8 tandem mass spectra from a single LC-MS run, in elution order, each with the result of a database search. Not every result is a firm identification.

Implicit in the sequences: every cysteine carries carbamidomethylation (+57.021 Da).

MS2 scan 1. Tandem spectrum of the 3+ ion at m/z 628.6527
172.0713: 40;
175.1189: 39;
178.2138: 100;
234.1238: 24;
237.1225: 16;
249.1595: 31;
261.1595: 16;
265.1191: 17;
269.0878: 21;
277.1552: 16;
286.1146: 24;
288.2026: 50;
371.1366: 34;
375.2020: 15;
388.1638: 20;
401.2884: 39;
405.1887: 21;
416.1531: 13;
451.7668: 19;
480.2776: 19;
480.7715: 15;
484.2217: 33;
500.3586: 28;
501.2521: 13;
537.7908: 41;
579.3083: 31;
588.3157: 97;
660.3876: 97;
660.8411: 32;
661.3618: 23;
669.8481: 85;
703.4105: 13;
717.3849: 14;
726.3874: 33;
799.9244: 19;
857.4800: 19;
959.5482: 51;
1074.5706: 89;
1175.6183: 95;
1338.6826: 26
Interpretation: GNNFLYTN(+0.98)GK(+114.04)CVILR - 90%
Cleavages seen: 13 of 14; Protein's organism: Homo sapiens
Peak labels: 172.0713 b2, 175.1189 y1, 237.1225 int(YT-CO), 249.1595 int(LY-CO), 261.1595 int(FL), 265.1191 int(YT), 269.0878 b3-NH3, 277.1552 int(LY), 286.1146 b3, 288.2026 y2, 375.2020 int(NFL), 401.2884 y3, 416.1531 b4-NH3, 451.7668 y6²⁺, 480.2776 y7²⁺, 500.3586 y4, 537.7908 y8²⁺, 579.3083 y9-H2O²⁺, 588.3157 y9²⁺, 660.3876 y5, 660.8411 y10-H2O²⁺, 669.8481 y10²⁺, 717.3849 y11-H2O²⁺, 726.3874 y11²⁺, 799.9244 y12²⁺, 959.5482 y7, 1074.5706 y8, 1175.6183 y9, 1338.6826 y10

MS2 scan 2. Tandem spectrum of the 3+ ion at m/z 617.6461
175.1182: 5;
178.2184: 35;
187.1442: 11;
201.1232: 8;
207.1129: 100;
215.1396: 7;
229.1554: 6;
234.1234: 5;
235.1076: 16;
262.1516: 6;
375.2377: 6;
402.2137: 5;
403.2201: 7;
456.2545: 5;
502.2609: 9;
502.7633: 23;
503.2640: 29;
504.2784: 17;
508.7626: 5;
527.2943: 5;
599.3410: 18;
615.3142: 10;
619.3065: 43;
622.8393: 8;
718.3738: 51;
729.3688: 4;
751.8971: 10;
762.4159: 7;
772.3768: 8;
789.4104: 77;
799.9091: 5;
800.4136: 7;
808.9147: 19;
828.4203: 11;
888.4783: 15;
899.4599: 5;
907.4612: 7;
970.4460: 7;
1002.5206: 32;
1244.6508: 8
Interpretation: SFN(+0.98)GSLK(+114.04)NVAVDELSR - 90%
Cleavages seen: 11 of 15; Protein's organism: Homo sapiens
Peak labels: 175.1182 y1, 201.1232 int(SL), 207.1129 a2, 235.1076 b2, 262.1516 y2, 375.2377 y3, 456.2545 int(K(+114.04)NV), 504.2784 y4, 527.2943 int(K(+114.04)NVA), 619.3065 y5, 622.8393 y10²⁺, 718.3738 y6, 772.3768 y7-NH3, 789.4104 y7, 799.9091 y14-H2O²⁺, 800.4136 y14-H2O²⁺ iso1, 808.9147 y14²⁺, 888.4783 y8, 1002.5206 y9, 1244.6508 y10

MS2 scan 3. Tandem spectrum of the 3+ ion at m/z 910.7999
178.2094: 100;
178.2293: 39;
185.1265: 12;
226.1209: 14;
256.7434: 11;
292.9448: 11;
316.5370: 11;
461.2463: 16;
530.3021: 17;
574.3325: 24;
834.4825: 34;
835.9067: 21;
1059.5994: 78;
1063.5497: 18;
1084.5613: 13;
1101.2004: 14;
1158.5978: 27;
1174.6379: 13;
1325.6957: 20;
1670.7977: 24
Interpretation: GIEWK(+114.04)RPTEICADPQFIIGGATR picked at isotope +1 - 60% / something unlisted - 40%
Peak labels: 226.1209 int(PQ), 461.2463 y5, 530.3021 y10²⁺, 574.3325 y6, 834.4825 y8, 835.9067 b13²⁺, 1059.5994 y10, 1174.6379 y11, 1670.7977 b13

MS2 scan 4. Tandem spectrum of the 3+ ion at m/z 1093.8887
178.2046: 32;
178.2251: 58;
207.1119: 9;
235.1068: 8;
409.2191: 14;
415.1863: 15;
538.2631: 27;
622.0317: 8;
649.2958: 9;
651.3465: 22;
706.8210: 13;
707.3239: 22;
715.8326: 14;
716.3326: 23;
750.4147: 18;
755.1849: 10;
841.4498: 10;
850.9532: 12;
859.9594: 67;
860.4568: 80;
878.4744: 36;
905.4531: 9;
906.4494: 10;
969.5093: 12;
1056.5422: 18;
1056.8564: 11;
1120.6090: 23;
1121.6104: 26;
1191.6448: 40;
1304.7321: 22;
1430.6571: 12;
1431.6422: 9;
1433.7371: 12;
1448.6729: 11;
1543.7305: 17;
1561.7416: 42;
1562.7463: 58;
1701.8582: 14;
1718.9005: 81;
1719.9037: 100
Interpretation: SFASQQQKPEDTTIPSTELAK(+114.04)QVIEYAR - 90%
Cleavages seen: 13 of 27; Protein's organism: Homo sapiens
Peak labels: 207.1119 a2, 235.1068 b2, 409.2191 y3, 538.2631 y4, 649.2958 b6, 651.3465 y5, 715.8326 b13-H2O²⁺, 716.3326 b13-NH3²⁺, 750.4147 y6, 850.9532 y14-H2O²⁺, 859.9594 y14²⁺, 860.4568 y7-H2O, 878.4744 y7, 905.4531 b8, 906.4494 b8 iso1, 1120.6090 y8, 1121.6104 y8 iso1, 1191.6448 y9, 1304.7321 y10, 1430.6571 b13-H2O, 1431.6422 b13-NH3, 1448.6729 b13, 1543.7305 b14-H2O, 1561.7416 b14, 1562.7463 b14 iso1, 1701.8582 y14-NH3, 1718.9005 y14, 1719.9037 y14 iso1

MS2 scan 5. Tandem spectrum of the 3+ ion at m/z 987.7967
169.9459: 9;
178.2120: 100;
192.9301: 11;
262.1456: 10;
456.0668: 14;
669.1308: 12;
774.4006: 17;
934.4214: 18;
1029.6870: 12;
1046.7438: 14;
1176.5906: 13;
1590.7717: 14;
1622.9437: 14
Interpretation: YNNPAMLHNIDQEMLK(+114.04)CIELDER picked at isotope +1 - 60% / something unlisted - 40%
Peak labels: 774.4006 y6, 934.4214 y7, 1176.5906 y8

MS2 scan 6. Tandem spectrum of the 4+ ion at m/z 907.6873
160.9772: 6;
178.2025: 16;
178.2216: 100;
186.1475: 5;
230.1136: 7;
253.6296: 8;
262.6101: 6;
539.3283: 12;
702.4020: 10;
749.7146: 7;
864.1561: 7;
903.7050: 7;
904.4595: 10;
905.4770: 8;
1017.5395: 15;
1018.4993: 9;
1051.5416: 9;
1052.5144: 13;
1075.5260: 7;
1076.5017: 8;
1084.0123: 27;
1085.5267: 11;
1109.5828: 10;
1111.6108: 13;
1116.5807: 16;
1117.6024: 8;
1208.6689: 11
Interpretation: unknown

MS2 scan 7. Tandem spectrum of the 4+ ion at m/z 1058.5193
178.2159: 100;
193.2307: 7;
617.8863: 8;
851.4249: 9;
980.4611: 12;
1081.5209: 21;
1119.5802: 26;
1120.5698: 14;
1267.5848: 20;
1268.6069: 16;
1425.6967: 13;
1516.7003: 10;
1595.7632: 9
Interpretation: TGYNK(+114.04)TVQIPITSENSTVGLSNTDVASAWTENYGLQEK picked at isotope +1 - 60% / something unlisted - 40%
Peak labels: 851.4249 y7, 980.4611 y8, 1081.5209 y9, 1119.5802 b9, 1267.5848 y10, 1595.7632 y14

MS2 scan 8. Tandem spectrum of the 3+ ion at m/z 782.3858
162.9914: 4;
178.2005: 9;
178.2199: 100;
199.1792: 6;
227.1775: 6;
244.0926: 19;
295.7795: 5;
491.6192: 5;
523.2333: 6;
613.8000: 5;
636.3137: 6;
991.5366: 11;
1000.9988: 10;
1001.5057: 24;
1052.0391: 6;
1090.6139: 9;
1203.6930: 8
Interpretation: DQTPDENDQVIVK(+114.04)IIGHFY - 90%
Cleavages seen: 7 of 18; Protein's organism: Homo sapiens
Peak labels: 244.0926 b2, 523.2333 y4, 636.3137 y5, 991.5366 y7, 1000.9988 y16²⁺, 1001.5057 y16²⁺ iso1, 1090.6139 y8, 1203.6930 y9

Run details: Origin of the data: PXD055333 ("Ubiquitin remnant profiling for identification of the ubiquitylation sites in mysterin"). Sample origin: Homo sapiens. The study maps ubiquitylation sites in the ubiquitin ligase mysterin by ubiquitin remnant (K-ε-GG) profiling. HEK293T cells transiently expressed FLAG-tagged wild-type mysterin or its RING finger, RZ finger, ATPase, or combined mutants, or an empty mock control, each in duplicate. HEK293T lysates trypsin-digested; K-ε-GG ubiquitin remnant peptides enriched (PTMScan kit); EASY-nLC 1200 C18 120-min gradient; Orbitrap Fusion Lumos DDA, HCD 30%. Experimental condition: strain: HEK293T; material: cells; genotype: mysterin wild type overexpression; extract: K-ε-GG ubiquitin remnant peptide enrichment. Proteolysis: trypsin. Run on Orbitrap Fusion Lumos, fragmented with HCD.